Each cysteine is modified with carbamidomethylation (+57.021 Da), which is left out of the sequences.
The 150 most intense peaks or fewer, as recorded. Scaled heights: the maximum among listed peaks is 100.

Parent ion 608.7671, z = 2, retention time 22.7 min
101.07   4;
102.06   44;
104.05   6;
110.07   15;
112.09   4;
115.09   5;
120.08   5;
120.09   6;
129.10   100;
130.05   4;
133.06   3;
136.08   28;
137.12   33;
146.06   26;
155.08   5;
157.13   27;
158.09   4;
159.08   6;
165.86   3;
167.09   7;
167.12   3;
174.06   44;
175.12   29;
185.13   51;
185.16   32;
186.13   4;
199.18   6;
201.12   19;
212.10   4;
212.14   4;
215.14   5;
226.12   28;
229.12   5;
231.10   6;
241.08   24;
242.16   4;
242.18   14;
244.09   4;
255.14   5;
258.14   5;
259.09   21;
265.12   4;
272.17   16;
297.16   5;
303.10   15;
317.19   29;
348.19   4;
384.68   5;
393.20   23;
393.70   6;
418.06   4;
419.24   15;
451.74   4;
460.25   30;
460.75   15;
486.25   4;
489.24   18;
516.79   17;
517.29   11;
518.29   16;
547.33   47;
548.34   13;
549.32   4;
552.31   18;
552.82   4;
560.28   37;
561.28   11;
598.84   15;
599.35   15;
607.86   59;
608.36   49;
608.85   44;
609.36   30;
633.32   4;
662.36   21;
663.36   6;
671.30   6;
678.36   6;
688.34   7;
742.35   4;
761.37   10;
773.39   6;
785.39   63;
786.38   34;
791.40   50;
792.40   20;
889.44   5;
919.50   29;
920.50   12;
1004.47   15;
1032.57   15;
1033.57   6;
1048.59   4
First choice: (ac)-MEEPQAGDAAR (confidence 99%)
Molecular formula: C48H77N15O20S
Calculated monoisotopic mass: 1215.5190 Da
Precursor mass error: +0.5 ppm
Backbone bonds with an ion: 8 of 10
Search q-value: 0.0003
From protein: DNA-directed RNA polymerase I subunit RPA34 (POLR1G, O15446)
Order not fixed by the main ion series: G7-D8
Assignments:
785.39	y8
102.06	immonium E
174.06	b1
560.28	y6
786.38	y8 isotope
317.19	y3
175.12	y1
146.06	a1
393.20	y8^2
489.24	y5
303.10	b2
561.28	y6 isotope
688.34	y7
104.05	immonium M
671.30	y7-NH3
384.68	y8-NH3^2
297.16	int. PQA
244.09	int. AGD
112.09	immonium R-NH3
158.09	y1-NH3
101.07	immonium Q

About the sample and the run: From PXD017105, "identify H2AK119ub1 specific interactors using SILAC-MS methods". The analysed material came from Homo sapiens. Conditions of this sample: strain: HEK293T; material: nuclear extract pull-down; extract: mononucleosome pull-down, in-gel digest; bait: H2AK119ub1 mononucleosome and unmodified H2A mononucleosome mixed. Proteins were cut into peptides with trypsin. Acquisition details: instrument Q Exactive, fragmentation HCD.